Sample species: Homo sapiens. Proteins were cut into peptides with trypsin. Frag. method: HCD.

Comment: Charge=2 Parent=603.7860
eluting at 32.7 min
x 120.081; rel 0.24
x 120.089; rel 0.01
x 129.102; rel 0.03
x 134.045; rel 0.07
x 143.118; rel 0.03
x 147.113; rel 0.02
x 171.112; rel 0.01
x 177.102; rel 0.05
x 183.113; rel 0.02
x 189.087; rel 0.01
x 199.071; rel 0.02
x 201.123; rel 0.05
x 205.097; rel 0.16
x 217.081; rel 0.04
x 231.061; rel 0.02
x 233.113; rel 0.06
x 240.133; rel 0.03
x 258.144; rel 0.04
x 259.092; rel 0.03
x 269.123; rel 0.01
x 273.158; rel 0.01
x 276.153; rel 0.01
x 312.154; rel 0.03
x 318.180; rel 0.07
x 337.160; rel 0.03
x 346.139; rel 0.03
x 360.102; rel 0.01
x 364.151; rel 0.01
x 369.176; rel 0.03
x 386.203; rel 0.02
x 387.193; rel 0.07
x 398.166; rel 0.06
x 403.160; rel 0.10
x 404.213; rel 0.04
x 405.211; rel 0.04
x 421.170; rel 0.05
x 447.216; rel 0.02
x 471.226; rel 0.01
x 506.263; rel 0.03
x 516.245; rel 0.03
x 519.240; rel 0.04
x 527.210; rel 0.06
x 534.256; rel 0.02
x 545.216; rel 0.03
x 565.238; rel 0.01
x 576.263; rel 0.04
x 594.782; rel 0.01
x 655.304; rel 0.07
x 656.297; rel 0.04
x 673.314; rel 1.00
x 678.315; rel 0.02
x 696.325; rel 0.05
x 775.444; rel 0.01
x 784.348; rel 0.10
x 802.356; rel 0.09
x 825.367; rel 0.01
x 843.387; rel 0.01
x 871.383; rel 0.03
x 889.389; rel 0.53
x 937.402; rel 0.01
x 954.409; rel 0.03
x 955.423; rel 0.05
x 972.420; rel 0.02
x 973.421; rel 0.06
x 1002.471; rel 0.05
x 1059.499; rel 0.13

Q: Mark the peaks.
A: imm F 120.081, y(1)-H2O 129.102, int(GI-CO) 143.118, y(1) 147.113, int(GI) 171.112, a(2) 177.102, int(IS-H2O) 183.113, int(SE-CO) 189.087, int(SE-H2O) 199.071, int(IS) 201.123, b(2) 205.097, int(SE) 217.081, y(2)-H2O 258.144, y(2) 276.153, b(3) 318.180, y(6)²⁺ 337.160, y(3)-H2O 386.203, int(PGN[+0.9840]Q) 398.166, y(3) 404.213, b(4) 405.211, a(5) 506.263, b(5)-H2O 516.245, y(4) 519.240, int(PGN[+0.9840]QE) 527.210, b(5) 534.256, y(5) 576.263, prec-H2O²⁺ 594.782, y(6)-H2O 655.304, y(6) 673.314, y(7)-H2O 784.348, y(7) 802.356, y(8)-H2O 871.383, y(8) 889.389, y(9) 1002.471, y(10) 1059.499

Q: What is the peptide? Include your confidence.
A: FGISEPGN[+0.9840]QEK
Assignment confidence: near certain, 99%

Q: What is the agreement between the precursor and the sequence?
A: A theoretical m/z of 603.7855 puts the error at +0.8 ppm.

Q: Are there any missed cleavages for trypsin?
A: Missed sites: 0.